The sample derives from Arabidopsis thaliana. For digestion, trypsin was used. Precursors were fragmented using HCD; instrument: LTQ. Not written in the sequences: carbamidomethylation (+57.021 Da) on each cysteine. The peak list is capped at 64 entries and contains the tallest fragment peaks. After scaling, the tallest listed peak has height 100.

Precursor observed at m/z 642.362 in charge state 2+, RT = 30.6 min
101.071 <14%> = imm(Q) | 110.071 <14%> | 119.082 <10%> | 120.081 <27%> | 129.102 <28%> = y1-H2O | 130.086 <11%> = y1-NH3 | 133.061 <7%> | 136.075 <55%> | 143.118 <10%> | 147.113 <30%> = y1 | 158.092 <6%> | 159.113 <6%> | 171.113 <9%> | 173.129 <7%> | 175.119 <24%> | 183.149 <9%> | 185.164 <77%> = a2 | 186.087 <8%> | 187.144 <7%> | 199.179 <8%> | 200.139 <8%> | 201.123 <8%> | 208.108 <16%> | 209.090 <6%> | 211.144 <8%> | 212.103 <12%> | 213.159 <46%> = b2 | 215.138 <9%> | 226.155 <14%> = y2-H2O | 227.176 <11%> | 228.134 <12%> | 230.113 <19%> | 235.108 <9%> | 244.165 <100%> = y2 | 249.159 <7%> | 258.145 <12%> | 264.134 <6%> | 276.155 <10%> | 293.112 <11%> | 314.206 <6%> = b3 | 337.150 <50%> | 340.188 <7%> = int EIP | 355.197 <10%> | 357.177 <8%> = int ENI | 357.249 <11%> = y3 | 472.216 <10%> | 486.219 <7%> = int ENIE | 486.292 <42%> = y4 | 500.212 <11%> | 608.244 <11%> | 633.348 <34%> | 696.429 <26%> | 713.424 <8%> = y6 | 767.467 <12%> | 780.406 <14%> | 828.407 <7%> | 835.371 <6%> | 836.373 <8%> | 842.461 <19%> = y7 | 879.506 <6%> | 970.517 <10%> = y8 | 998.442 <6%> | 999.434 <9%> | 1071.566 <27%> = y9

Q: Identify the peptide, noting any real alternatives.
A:
1. VLTQENIEIPK (prob. 0.99)

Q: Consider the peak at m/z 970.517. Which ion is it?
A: mz=970.517; ion=y8; description=the last 8 residues (QENIEIPK), charge 1+

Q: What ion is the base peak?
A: m/z 244.165 = y2; the last 2 residues (PK), charge 1+.

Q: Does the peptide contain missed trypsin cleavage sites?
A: There are none.

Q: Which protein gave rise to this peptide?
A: Fructose-1,6-bisphosphatase 1, chloroplastic (CFBP1, P25851), residues 279 to 289 (not unique: other genes encoding it, 1).